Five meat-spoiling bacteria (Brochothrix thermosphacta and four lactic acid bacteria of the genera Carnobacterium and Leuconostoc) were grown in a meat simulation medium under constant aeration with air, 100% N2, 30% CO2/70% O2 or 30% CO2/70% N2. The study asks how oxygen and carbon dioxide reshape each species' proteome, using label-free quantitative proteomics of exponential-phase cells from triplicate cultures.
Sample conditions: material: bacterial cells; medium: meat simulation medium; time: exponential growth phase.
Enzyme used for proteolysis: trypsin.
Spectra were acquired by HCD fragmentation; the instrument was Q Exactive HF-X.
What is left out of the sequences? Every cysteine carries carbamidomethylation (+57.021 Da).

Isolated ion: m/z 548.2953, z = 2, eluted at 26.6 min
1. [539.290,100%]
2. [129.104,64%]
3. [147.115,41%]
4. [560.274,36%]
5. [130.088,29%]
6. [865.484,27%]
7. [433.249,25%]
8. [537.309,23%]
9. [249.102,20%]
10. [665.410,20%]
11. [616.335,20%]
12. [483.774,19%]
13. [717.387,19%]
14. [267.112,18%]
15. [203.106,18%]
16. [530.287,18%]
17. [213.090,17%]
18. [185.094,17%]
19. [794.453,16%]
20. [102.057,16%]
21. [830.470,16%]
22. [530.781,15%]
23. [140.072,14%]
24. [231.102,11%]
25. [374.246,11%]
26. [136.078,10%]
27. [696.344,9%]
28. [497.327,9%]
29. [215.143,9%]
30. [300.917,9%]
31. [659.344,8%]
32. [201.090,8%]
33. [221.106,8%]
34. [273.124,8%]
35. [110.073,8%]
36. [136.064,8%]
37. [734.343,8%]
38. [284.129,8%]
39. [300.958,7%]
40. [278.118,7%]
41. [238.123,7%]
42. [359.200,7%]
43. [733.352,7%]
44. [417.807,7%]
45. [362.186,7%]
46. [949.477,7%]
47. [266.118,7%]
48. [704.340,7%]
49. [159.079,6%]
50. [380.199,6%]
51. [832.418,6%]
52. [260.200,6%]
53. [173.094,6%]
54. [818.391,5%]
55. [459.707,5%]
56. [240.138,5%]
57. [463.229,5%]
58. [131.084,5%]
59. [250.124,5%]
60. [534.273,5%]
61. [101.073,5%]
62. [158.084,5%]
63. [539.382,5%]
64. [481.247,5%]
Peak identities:
102.057: a1
129.104: y1-H2O
130.088: y1-NH3
136.078: Y immonium
147.115: y1
173.094: int TA
201.090: int AE
203.106: a2
213.090: b2-H2O
231.102: b2
250.124: int YN-CO
260.200: y2
278.118: int YN
284.129: b3-H2O
374.246: y3
433.249: y7 2+
483.774: y8 2+
537.309: y4
539.290: parent-H2O 2+
665.410: y5
704.340: b6-H2O
794.453: y6
865.484: y7
949.477: b8
Best match: ETAEKYNLK
ID confidence: near certain
Molecular formula: C48H78N12O17
Monoisotopic mass: 1094.5608 Da
Bonds covered: 8 of 8
Source protein: Osmoprotectant ABC transporter substrate-binding protein (RAK27_17100, A0AAW9JYI0)
Organism: Carnobacterium maltaromaticum
Residues whose order the peaks leave open: none
Looks chimeric with: TGSKTEEVIAEHPDK [z=3] - b2 159.079, y3 359.200, y6 696.344, b7 733.352, b8 832.418